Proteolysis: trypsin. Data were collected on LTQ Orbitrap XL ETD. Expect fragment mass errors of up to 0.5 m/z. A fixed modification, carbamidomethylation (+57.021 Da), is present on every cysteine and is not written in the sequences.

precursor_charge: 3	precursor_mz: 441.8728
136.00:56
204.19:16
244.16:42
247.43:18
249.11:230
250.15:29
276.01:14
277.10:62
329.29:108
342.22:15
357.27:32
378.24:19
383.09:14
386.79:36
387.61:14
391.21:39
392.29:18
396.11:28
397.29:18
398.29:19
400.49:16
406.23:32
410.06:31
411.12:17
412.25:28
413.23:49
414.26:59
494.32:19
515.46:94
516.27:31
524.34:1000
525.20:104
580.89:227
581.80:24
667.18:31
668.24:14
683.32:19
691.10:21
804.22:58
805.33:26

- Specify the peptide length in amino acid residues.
  Residues: 10.

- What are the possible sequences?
  * YLCDDYHLPK - 99%

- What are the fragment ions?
  y2 +PK = 244.16; y3 +L = 357.27; y5(2+) +YH = 329.29; y6(2+) +D = 386.79; y8(2+) +CD = 524.34; y9(2+) +L = 580.89; b2 +YL = 277.10; b5 +CDD = 667.18; y8-18(2+) = 515.46; a2 = 249.11; b5 isotope = 668.24